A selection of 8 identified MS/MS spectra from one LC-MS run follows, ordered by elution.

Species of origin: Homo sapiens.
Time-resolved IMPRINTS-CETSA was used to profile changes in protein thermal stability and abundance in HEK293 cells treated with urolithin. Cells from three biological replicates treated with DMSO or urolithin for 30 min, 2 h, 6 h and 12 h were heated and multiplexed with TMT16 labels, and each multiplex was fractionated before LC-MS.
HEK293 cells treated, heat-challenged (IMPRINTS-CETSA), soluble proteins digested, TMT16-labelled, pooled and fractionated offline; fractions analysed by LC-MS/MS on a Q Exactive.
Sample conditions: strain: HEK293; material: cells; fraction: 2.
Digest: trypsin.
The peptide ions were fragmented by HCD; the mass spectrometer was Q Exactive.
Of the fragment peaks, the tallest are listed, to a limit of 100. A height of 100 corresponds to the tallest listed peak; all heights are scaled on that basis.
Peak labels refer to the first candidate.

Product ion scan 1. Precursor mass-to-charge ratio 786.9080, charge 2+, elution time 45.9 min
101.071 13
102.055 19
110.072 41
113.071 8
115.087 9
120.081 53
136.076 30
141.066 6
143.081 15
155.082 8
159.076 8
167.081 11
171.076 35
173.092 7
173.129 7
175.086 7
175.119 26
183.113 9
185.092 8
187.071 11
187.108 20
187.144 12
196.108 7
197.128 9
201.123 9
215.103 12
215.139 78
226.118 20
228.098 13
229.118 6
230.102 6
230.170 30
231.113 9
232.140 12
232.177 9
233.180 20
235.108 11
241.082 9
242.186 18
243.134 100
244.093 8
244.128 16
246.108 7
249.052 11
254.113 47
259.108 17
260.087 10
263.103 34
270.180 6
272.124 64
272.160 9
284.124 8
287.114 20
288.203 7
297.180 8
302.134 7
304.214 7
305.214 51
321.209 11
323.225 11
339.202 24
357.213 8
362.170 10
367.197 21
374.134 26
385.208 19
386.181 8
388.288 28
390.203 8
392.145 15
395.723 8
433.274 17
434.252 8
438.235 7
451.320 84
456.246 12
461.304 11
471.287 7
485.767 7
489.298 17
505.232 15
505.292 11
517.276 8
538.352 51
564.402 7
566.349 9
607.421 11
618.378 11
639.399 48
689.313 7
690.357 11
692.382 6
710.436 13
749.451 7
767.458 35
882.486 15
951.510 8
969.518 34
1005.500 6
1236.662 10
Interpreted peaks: 102.055 is immonium E, 120.081 is immonium F, 215.139 is a2+, 243.134 is b2+, 244.093 is int(DGA), 260.087 is int(SDG), 284.124 is int(DVS-H2O), 302.134 is int(DVS), 305.214 is intact tag, 362.170 is int(FDV), 374.134 is int(EFD-H2O), 390.203 is b3+, 392.145 is int(EFD), 451.320 is y1+, 505.232 is b4+, 538.352 is y2+, 639.399 is y3+, 710.436 is y4+, 749.451 is y5-H2O+, 767.458 is y5+, 882.486 is y6+, 951.510 is y7-H2O+, 969.518 is y7+
Proposed peptide: LEFDVSDGATSK[TMTpro] [confident, 99%]
Precursor error: +0.7 ppm | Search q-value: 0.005 | From protein: Transforming acidic coiled-coil-containing protein 3 (TACC3, Q9Y6A5) | Order taken from the database: L1-E2

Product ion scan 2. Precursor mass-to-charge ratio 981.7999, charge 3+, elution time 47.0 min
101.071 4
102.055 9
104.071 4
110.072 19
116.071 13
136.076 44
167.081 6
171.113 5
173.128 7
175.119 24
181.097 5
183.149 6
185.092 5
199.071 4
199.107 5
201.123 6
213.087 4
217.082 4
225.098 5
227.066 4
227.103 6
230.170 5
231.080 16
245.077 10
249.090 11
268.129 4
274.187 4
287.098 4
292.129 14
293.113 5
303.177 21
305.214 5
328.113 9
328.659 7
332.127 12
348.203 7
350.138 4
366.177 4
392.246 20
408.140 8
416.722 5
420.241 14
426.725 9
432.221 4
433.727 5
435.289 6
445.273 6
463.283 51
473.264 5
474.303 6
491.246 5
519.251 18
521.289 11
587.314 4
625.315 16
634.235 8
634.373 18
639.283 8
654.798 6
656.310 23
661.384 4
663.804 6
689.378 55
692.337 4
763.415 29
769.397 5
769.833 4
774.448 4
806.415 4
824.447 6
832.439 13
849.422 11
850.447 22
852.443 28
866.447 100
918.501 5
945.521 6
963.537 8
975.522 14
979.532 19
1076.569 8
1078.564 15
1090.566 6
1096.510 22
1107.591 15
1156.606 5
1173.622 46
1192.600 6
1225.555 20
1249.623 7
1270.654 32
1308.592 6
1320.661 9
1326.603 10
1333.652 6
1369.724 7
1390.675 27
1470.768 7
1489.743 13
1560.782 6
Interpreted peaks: 101.071 is immonium Q, 102.055 is immonium E, 110.072 is immonium H, 136.076 is immonium Y, 173.128 is int(TV-CO), 175.119 is y1+, 199.071 is int(SE-H2O), 199.107 is int(PE-CO), 201.123 is int(TV), 217.082 is int(SE), 225.098 is int(HS), 227.066 is int(ED-H2O), 227.103 is int(PE), 231.080 is int(TM[Oxidation]-H2O), 245.077 is int(ED), 249.090 is int(TM[Oxidation]), 292.129 is int(YQ), 293.113 is int(EY), 303.177 is y2+, 305.214 is intact tag, 328.659 is y5++, 332.127 is int(TM[Oxidation]T-H2O), 348.203 is int(PIH), 350.138 is int(TM[Oxidation]T), 392.246 is b1+, 408.140 is int(YED), 432.221 is y3+, 433.727 is y7++, 435.289 is a2+, 445.273 is b2-H2O+, 463.283 is b2+, 519.251 is y4+, 634.235 is int(PEYED), 639.283 is y5-NH3+, 656.310 is y5+, 661.384 is a4+, 689.378 is b4+, 692.337 is int(PIHSEQ), 769.397 is y6+, 824.447 is a5+, 849.422 is y7-NH3+, 852.443 is b5+, 866.447 is y7+, 979.532 is y8+, 1090.566 is y9-NH3+, 1096.510 is b7+, 1107.591 is y9+, 1225.555 is b8+, 1270.654 is y10+, 1308.592 is b9-H2O+, 1326.603 is b9+, 1369.724 is y11+, 1470.768 is y12+
Proposed peptide: [TMTpro]-SAPEYEDETM[Oxidation]TVYQIPIHSEQR [confident, 99%]
Precursor error: -5.1 ppm | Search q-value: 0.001 | From protein: Zinc phosphodiesterase ELAC protein 2 (ELAC2, Q9BQ52) | Order taken from the database: P3-E4, E6-D7

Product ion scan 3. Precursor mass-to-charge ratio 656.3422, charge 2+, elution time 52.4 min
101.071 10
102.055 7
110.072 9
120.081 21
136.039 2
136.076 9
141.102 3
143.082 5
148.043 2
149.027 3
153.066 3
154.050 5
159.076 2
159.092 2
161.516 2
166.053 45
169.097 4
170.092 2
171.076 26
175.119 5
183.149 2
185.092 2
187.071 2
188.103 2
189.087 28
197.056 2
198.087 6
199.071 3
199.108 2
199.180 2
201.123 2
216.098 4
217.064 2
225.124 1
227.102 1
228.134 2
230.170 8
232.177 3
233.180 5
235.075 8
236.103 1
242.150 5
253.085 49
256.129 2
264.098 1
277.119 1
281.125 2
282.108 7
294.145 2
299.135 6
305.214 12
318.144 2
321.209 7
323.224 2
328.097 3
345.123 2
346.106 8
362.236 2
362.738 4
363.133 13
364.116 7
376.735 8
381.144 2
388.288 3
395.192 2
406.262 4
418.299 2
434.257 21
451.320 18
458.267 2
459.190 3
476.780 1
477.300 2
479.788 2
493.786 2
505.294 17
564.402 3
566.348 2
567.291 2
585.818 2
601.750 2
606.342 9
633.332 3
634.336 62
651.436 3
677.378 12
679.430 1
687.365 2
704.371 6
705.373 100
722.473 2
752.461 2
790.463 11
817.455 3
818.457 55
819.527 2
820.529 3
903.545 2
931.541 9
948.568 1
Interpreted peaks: 101.071 is immonium Q, 102.055 is immonium E, 148.043 is y1-H2O+, 166.053 is y1+, 188.103 is int(QS-CO), 189.087 is y2-CH4SO+, 198.087 is int(QS-H2O), 216.098 is int(QS), 235.075 is y2-H2O+, 242.150 is int(LQ), 253.085 is y2+, 305.214 is intact tag, 363.133 is y3-H2O+, 364.116 is y3-NH3+, 381.144 is y3+, 406.262 is a1+, 434.257 is b1+, 477.300 is a2+, 505.294 is b2+, 606.342 is a3+, 634.336 is b3+, 677.378 is a4+, 687.365 is b4-H2O+, 705.373 is b4+, 790.463 is a5+, 818.457 is b5+, 903.545 is a6+, 931.541 is b6+
Proposed peptide: [TMTpro]-EAEALLQSM[Oxidation] [confident, 99%]
Precursor error: -1.1 ppm | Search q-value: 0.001 | From protein: Cytoplasmic dynein 1 intermediate chain 2 (DYNC1I2, Q13409) | Order taken from the database: none

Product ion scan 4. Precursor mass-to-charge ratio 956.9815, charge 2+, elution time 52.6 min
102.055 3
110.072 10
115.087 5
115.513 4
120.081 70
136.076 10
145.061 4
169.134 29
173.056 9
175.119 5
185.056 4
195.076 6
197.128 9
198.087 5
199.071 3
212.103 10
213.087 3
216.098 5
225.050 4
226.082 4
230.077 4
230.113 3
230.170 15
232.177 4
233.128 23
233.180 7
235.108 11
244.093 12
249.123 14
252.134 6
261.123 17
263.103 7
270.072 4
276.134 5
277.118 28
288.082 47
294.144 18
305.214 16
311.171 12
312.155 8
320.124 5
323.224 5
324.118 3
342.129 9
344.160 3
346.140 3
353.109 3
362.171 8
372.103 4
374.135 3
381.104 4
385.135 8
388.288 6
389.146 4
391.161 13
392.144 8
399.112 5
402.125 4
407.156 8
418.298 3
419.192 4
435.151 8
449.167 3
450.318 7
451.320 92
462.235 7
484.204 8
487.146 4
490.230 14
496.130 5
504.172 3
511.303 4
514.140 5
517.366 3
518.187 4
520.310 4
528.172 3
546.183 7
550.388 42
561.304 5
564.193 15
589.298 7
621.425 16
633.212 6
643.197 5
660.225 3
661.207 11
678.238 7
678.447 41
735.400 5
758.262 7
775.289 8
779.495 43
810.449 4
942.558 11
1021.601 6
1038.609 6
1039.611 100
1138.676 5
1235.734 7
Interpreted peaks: 102.055 is immonium E, 120.081 is immonium F, 136.076 is immonium Y, 145.061 is a2+, 169.134 is int(PV-CO), 173.056 is b2+, 197.128 is int(PV), 212.103 is int(NP), 216.098 is int(EN-CO), 226.082 is int(EN-H2O), 230.113 is int(TGA), 233.128 is int(PY-CO), 235.108 is int(DF-CO), 244.093 is int(EN), 249.123 is int(FE-CO), 261.123 is int(PY), 263.103 is int(DF), 270.072 is b3-H2O+, 277.118 is int(FE), 288.082 is b3+, 305.214 is intact tag, 311.171 is int(NPV), 320.124 is int(GDF), 344.160 is int(PYT-H2O), 362.171 is int(PYT), 374.135 is int(DFE-H2O), 391.161 is int(FEN), 392.144 is int(DFE), 407.156 is a4+, 419.192 is int(PYTG), 435.151 is b4+, 449.167 is int(GDFE), 451.320 is y1+, 490.230 is int(PYTGA), 511.303 is y7-H2O++, 520.310 is y7++, 546.183 is b5-H2O+, 550.388 is y2+, 564.193 is b5+, 589.298 is int(PYTGAV), 621.425 is y3+, 660.225 is b6-H2O+, 661.207 is b6-NH3+, 678.238 is b6+, 678.447 is y4+, 758.262 is b7-NH3+, 775.289 is b7+, 779.495 is y5+, 942.558 is y6+, 1021.601 is y7-H2O+, 1039.611 is y7+, 1138.676 is y8+, 1235.734 is y9+
Proposed peptide: DGDFENPVPYTGAVK[TMTpro] [confident, 99%]
Precursor error: -2.8 ppm | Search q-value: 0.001 | From protein: Endoplasmic reticulum resident protein 29 (ERP29, P30040) | Order taken from the database: D1-G2

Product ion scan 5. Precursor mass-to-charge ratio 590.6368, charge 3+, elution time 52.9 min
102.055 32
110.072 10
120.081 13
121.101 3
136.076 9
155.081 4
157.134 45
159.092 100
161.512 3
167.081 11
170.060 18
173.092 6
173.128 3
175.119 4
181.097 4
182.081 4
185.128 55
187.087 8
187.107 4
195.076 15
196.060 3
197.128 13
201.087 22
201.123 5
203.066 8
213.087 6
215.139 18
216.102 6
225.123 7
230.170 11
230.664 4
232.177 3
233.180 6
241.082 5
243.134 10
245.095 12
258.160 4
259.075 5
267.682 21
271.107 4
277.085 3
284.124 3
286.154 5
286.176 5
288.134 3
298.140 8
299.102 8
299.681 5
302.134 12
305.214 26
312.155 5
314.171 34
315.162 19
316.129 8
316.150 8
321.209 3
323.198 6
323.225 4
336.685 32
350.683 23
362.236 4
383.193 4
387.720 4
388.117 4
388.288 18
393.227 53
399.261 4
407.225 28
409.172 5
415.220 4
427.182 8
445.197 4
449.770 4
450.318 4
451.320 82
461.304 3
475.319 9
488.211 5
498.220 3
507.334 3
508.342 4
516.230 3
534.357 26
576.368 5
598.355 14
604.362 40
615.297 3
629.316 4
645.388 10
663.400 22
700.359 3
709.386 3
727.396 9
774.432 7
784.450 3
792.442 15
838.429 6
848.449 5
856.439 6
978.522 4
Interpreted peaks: 102.055 is immonium E, 157.134 is a2+, 159.092 is immonium W, 185.128 is b2+, 267.682 is y2-CH4SO++, 284.124 is int(SDV-H2O), 286.176 is a3+, 298.140 is int(ISD-H2O), 299.681 is y2++, 302.134 is int(SDV), 305.214 is intact tag, 314.171 is b3+, 316.150 is int(ISD), 415.220 is int(ISDV), 451.320 is y1+, 488.211 is int(SDVW), 534.357 is y2-CH4SO+, 598.355 is y2+, 629.316 is b6+, 663.400 is y3-CH4SO+, 709.386 is y3-H2O+, 727.396 is y3+, 792.442 is y4-CH4SO+, 838.429 is y4-H2O+, 856.439 is y4+, 978.522 is y5-CH4SO+
Proposed peptide: LAEISDVWEEM[Oxidation]K[TMTpro] [confident, 99%]
Precursor error: +0.4 ppm | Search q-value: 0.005 | From protein: Spectrin beta chain, non-erythrocytic 1 (SPTBN1, Q01082) | Order taken from the database: L1-A2, I4-D6, V7-W8

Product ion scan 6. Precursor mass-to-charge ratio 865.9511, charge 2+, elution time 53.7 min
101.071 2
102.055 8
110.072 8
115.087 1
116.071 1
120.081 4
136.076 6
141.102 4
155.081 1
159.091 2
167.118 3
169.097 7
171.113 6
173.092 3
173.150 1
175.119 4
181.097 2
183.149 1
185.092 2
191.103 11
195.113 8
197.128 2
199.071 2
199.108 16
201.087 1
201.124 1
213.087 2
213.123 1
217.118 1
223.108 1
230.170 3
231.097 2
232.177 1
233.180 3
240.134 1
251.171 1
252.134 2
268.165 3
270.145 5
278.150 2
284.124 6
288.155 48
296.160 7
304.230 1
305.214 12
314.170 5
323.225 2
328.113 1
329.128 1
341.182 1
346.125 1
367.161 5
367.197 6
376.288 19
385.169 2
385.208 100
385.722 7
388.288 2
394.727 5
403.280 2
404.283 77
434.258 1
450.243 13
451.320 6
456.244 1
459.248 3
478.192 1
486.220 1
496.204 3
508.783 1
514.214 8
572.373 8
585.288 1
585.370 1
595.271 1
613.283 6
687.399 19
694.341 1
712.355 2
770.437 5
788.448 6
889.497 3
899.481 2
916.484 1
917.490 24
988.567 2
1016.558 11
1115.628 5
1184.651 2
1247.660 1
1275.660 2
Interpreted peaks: 102.055 is immonium E, 141.102 is int(PA-CO), 167.118 is int(PP-CO), 169.097 is int(PA), 171.113 is int(PT-CO), 173.092 is y2-H2O+, 181.097 is int(PT-H2O), 191.103 is y2+, 195.113 is int(PP), 199.108 is int(PT), 213.087 is int(TE-H2O), 231.097 is int(TE), 270.145 is y3-H2O+, 278.150 is int(PPT-H2O), 284.124 is int(PAD), 288.155 is y3+, 296.160 is int(PPT), 305.214 is intact tag, 328.113 is int(DTE-H2O), 329.128 is int(C[Carbamidomethyl]AP), 346.125 is int(DTE), 367.197 is y4-H2O+, 376.288 is a1+, 385.169 is int(PADT), 385.208 is y4+, 404.283 is b1+, 456.244 is y5+, 514.214 is int(PADTE), 572.373 is b3+, 613.283 is int(PADTEV), 687.399 is b4+, 770.437 is b5-H2O+, 788.448 is b5+, 889.497 is a6+, 899.481 is b6-H2O+, 917.490 is b6+, 988.567 is a7+, 1016.558 is b7+, 1115.628 is b8+, 1247.660 is a9+, 1275.660 is b9+
Proposed peptide: [TMTpro]-VPADTEVVC[Carbamidomethyl]APPTA [confident, 99%]
Precursor error: -0.3 ppm | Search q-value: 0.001 | From protein: Triosephosphate isomerase (TPI1, P60174) | Order taken from the database: P2-A3, T13-A14

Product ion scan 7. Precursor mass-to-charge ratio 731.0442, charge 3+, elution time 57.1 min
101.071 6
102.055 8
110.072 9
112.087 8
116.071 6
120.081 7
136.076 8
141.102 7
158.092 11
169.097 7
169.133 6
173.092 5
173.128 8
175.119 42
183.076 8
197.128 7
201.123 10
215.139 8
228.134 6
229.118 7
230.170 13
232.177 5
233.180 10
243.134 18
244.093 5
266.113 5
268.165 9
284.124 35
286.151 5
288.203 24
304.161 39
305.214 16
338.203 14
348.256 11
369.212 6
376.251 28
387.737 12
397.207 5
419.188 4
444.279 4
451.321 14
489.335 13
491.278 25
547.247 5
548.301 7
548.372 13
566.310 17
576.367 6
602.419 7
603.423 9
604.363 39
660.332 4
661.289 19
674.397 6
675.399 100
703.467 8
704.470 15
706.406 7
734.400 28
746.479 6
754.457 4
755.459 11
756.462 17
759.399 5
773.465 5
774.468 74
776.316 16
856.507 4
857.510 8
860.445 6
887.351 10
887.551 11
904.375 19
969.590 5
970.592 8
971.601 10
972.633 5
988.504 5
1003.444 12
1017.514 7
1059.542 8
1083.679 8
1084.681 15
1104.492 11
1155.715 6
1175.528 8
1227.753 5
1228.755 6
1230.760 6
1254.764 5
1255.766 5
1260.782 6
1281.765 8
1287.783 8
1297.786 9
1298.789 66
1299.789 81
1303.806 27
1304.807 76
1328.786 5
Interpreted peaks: 101.071 is immonium Q, 102.055 is immonium E, 112.087 is immonium R-NH3, 158.092 is y1-NH3+, 175.119 is y1+, 286.151 is y2-H2O+, 304.161 is y2+, 305.214 is intact tag, 419.188 is y3+, 491.278 is b2+, 547.247 is y4+, 576.367 is a3+, 604.363 is b3+, 661.289 is y5+, 675.399 is b4+, 756.462 is b5-H2O+, 774.468 is b5+, 776.316 is y6+, 887.351 is y7-NH3+, 887.551 is b6+, 904.375 is y7+, 1003.444 is y8+, 1104.492 is y9+, 1175.528 is y10+
Proposed peptide: [TMTpro]-GEIAVLEATVQN[Deamidated]NQDER [fairly confident, 95%]
Precursor error: +0.9 ppm | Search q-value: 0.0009 | From protein: Early endosome antigen 1 (EEA1, Q15075) | Order taken from the database: G1-E2

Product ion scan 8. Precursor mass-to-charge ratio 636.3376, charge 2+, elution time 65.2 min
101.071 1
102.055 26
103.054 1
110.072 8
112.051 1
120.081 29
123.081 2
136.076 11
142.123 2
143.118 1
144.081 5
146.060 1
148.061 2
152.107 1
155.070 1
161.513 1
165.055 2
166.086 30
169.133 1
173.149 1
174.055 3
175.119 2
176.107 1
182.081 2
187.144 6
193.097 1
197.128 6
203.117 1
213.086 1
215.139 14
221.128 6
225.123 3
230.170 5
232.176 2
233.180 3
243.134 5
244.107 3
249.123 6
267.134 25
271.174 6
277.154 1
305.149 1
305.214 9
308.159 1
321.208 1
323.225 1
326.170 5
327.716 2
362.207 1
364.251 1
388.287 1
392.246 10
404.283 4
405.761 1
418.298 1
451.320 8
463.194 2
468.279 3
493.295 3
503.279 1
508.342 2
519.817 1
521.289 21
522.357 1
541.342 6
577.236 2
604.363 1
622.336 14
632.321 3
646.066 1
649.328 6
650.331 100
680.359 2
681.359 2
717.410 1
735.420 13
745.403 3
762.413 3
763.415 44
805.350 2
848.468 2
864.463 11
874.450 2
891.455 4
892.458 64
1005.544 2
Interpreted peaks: 102.055 is immonium E, 120.081 is immonium F, 166.086 is y1+, 187.144 is int(IT-CO), 197.128 is int(IT-H2O), 215.139 is int(IT), 225.123 is int(EI-H2O), 243.134 is int(EI), 249.123 is y2-H2O+, 267.134 is y2+, 305.214 is intact tag, 362.207 is y3-H2O+, 364.251 is a1+, 392.246 is b1+, 493.295 is a2+, 503.279 is b2-H2O+, 521.289 is b2+, 632.321 is b3-H2O+, 650.331 is b3+, 735.420 is a4+, 745.403 is b4-H2O+, 763.415 is b4+, 864.463 is a5+, 874.450 is b5-H2O+, 892.458 is b5+, 1005.544 is b6+
Proposed peptide: [TMTpro]-SEEIEITF [confident, 99%]
Precursor error: -0.9 ppm | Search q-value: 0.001 | From protein: Protein FAM50A (FAM50A, Q14320) | Order taken from the database: none